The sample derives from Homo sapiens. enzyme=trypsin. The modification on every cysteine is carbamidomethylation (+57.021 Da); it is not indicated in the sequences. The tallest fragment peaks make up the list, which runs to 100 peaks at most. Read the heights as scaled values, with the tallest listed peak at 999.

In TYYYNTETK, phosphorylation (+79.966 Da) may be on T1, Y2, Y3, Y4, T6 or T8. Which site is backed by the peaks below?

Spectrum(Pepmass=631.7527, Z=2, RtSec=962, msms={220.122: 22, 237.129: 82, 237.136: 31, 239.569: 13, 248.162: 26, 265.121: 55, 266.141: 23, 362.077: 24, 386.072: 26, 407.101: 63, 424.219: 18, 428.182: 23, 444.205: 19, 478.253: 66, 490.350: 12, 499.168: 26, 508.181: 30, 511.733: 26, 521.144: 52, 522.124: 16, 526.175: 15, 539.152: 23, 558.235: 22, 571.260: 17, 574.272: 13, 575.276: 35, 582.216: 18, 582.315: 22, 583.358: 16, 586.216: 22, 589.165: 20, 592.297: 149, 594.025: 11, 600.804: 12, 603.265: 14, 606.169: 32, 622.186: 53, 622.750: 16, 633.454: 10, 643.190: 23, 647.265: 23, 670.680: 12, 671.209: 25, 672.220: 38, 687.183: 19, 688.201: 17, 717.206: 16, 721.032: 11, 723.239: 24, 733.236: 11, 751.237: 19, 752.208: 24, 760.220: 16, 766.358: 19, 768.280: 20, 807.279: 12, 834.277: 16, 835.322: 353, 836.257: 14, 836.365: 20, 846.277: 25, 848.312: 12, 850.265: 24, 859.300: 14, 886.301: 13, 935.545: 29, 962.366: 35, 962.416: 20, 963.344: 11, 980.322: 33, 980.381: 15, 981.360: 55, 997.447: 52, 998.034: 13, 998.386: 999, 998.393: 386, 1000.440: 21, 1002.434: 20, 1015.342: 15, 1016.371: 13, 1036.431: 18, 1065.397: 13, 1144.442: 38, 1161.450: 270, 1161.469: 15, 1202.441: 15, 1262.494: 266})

Judged by b3 at 428.182 and y6 at 835.322, the fit is to Y4 and not to Y3. The ion evidence from b2 at 265.121, y6 at 835.322 and y7 at 998.386 matches a modified Y4 and not a modification on Y2. The ion evidence from y4 at 478.253, y5 at 592.297 and b4 at 671.209 matches a modified Y4 and not a modification on T6. Y4 bears the modification, and the peptide is TYYY[Phospho]NTETK.

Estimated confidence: 99%
Explained peaks:
248.162,y2
265.121,b2
407.101,internal YY[Phospho]
428.182,b3
478.253,y4
521.144,internal YY[Phospho]N
575.276,y5-NH3
592.297,y5
622.750,precursor-H2O++
671.209,b4
835.322,y6
886.301,b6
980.381,y7-H2O
981.360,y7-NH3
998.386,y7
1015.342,b7
1144.442,y8-NH3
1161.450,y8
1262.494,precursor